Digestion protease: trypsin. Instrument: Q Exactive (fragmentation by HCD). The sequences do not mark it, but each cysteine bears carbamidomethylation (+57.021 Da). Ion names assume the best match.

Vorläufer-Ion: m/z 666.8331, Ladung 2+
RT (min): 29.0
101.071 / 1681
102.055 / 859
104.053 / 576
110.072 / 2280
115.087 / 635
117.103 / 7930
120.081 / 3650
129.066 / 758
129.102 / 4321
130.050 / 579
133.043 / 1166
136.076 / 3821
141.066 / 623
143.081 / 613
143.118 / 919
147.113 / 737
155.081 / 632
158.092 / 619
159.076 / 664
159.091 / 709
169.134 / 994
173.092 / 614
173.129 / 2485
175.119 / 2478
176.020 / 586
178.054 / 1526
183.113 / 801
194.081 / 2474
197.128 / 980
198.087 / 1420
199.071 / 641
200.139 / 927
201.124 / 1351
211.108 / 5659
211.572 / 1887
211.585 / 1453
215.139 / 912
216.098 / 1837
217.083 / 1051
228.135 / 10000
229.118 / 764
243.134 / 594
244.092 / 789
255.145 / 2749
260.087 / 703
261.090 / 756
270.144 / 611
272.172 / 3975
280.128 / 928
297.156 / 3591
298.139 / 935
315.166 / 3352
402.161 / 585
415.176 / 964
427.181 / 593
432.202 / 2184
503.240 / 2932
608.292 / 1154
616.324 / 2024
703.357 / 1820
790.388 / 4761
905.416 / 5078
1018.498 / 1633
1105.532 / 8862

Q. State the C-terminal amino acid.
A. Arginine [R].

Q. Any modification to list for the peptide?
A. No, none.

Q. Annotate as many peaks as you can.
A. {"101.07": "imm(Q)", "133.04": "imm(C(cam))", "158.09": "y1-NH3", "173.13": "int SL-CO", "175.12": "y1", "183.11": "int SL-H2O", "198.09": "int QS-H2O", "200.14": "a2", "201.12": "int SL", "211.11": "b2-NH3", "216.10": "int QS", "228.14": "b2", "229.12": "int LD", "255.15": "y2-NH3", "272.17": "y2", "297.16": "b3-H2O", "298.14": "b3-NH3", "315.17": "b3", "415.18": "y3-NH3", "432.20": "y3", "503.24": "y4", "608.29": "y11-H2O 2+", "616.32": "y5", "703.36": "y6", "790.39": "y7", "905.42": "y8", "1018.50": "y9", "1105.53": "y10"}

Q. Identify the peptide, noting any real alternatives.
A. VQSLDSSLACPR
How sure: 99%

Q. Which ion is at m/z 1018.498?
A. The identity of the m/z 1018.498 peak is y9: the last 9 residues (LDSSLACPR), charge 1+.

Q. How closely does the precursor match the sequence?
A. Theoretical m/z = 666.8325, thus error = +1.0 ppm.

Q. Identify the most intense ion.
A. Peak m/z 228.135 -> b2: the first 2 residues (VQ), charge 1+.

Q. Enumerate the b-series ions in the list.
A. b2 and b3.